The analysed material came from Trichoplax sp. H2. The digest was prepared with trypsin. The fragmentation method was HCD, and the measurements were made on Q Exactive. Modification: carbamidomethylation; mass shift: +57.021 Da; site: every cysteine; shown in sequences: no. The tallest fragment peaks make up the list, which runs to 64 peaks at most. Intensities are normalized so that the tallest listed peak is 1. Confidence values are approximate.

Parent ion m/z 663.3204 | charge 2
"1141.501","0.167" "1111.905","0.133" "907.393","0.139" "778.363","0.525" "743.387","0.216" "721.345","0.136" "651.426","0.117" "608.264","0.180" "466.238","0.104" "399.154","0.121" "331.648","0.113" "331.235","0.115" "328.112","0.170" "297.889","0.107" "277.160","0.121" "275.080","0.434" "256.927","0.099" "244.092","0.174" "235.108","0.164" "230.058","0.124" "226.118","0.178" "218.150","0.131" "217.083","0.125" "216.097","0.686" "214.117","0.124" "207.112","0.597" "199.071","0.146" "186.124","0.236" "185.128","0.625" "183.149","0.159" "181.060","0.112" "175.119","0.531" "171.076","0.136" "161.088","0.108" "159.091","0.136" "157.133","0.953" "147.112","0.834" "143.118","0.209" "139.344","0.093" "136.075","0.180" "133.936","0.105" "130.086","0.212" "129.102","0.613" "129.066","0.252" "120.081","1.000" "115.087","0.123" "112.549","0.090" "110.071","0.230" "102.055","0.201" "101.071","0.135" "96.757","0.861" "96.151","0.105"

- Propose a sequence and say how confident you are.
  {"IASFEGICCLR": "confident"}

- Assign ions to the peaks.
  immonium E = 102.055, immonium F = 120.081, a_2 = 157.133, y_1 = 175.119, b_2 = 185.128, y_4 = 608.264, y_5 = 721.345, y_6 = 778.363, y_9 = 1141.501

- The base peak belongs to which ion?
  m/z 120.081: immonium F, the immonium ion of phenylalanine.

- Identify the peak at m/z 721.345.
  The peak at m/z 721.345 is the ion y_5, which here means the last 5 residues (ICCLR), charge 1+.

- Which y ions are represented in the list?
  y1, y4, y5, y6 and y9.

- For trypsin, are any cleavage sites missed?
  Zero.